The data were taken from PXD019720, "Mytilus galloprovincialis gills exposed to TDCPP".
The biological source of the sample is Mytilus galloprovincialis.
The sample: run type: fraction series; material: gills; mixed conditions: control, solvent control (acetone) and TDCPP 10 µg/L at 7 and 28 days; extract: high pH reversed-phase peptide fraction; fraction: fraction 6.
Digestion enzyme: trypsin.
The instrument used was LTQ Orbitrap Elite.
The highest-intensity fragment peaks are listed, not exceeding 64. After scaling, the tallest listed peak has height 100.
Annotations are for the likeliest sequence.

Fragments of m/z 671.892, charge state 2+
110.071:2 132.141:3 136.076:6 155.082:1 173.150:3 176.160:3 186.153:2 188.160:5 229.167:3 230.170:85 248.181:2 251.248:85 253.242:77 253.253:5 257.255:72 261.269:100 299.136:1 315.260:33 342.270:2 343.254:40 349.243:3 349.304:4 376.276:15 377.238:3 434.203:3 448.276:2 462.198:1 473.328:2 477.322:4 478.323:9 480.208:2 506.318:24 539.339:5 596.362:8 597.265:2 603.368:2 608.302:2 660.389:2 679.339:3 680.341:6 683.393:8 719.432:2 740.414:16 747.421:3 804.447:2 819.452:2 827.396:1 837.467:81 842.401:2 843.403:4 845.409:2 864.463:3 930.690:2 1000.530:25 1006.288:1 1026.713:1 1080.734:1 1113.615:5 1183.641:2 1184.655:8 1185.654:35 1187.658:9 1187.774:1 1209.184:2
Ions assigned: intact tag at 230.170 | y6 at 837.467 | b1 at 343.254 | a1 at 315.260 | y7 at 1000.530 | b2 at 506.318 | y5 at 740.414 | y1 at 376.276 | a2 at 478.323 | y4 at 683.393 | y3 at 596.362 | Imm-Y at 136.076 | y2 at 539.339 | b5 at 747.421 | y6-H2O at 819.452 | a5 at 719.432 | b6 at 804.447 | b4 at 660.389 | b3 at 603.368 | internal PGSGY at 462.198 | internal PGSG at 299.136
Call: [+229.1629]-IYPGSGYK[+229.1629] 99%
Elemental formula: C58[13C]8H101N11[15N]2O16; Monoisotopic mass: 1341.7698 Da; Protein: Ankyrin (MGAL_10B052103, A0A8B6H9A3); Location: 999-1006; Protein's organism: Mytilus galloprovincialis; Neutral mass: 1341.769 Da; Residues the ladder does not order: none